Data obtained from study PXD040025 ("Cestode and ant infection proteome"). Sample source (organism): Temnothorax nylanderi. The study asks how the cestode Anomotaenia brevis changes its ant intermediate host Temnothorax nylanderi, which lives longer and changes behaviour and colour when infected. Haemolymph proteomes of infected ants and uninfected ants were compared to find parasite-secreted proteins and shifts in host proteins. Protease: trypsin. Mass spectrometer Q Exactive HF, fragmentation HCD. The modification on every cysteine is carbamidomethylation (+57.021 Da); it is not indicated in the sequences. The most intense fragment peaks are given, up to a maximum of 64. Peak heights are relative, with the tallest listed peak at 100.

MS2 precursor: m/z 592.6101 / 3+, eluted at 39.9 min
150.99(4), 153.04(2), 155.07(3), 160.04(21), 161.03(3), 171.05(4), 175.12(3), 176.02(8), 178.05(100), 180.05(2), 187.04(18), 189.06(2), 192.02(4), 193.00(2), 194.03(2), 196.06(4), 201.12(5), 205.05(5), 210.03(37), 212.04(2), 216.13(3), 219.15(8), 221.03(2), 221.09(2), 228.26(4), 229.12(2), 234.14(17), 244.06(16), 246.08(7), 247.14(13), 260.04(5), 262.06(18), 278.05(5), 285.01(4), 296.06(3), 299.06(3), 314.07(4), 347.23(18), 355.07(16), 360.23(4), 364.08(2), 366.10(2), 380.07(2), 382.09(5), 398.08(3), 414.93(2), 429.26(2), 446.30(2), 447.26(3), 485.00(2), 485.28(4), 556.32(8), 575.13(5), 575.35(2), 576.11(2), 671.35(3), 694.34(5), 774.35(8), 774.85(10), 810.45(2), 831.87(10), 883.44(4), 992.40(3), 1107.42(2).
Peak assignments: 175.12 y1, 201.12 a2, 229.12 b2, 485.28 y4, 556.32 y5, 671.35 y6, 694.34 y12++, 774.35 y13++, 774.85 y13++ M+1, 831.87 y14++, 883.44 y8
Top hit: IDCGQRYPDDAPNVR
Assignment confidence: probable
Modifications: only the fixed ones
Formula: C73H114N24O26S
Calculated monoisotopic mass: 1774.8057 Da
Explained intensity: 13%
Bonds covered: 8 of 14
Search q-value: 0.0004
Source protein: Ubiquitin-conjugating enzyme E2 variant 2 (LOC112469002, A0A6J1RIU9)
Neutral mass: 1774.808 Da